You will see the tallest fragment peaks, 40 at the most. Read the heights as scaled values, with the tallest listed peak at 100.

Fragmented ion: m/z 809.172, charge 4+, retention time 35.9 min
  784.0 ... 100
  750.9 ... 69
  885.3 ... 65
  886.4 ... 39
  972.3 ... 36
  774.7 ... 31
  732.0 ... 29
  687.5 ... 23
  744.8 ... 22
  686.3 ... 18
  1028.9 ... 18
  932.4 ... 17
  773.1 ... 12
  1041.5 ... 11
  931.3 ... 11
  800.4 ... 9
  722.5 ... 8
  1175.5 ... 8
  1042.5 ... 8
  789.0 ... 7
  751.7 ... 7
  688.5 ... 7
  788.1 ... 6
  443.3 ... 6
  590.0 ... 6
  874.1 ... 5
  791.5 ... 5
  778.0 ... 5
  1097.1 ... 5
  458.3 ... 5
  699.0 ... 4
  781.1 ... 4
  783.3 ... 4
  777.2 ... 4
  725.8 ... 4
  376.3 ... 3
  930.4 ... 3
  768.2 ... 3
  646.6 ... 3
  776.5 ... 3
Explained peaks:
mz,ion
443.3,y8++
590.0,y11++
732.0,b17+++ or y14++
744.8,b10++ or b18-H2O+++
750.9,b18+++
773.1,b11++
784.0,b19+++
874.1,y17++
885.3,y8+
886.4,y8+ M+1
930.4,y18++
972.3,b15++
1028.9,b16++
1041.5,y10+
1042.5,y10+ M+1
1097.1,b17++
1175.5,b19++
Best candidate: [+229.1629]-GK[+229.1629]PVAATMC[+57.0215]IGPEGDLHGVPPGEC[+57.0215]AVR
Certainty: 0.90
Monoisotopic mass: 3232.6561 Da | Cleavages seen: 8 of 26 | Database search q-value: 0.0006 | Taxon: Mus musculus | Specificity: one end was not made by the enzyme

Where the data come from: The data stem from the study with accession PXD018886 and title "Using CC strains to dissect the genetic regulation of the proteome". This one is from Mus musculus. Liver proteomes from male and female mice of 58 Collaborative Cross inbred strains were profiled to study genetic and sex regulation of protein abundance and map protein QTLs. Samples were multiplexed in twelve TMT11plex sets with a pooled reference channel, each fractionated before LC-MS/MS. The digesting enzyme was trypsin. Mass spectrometer Orbitrap Fusion Lumos, fragmentation CID. Fragment m/z values are accurate only to about 0.5.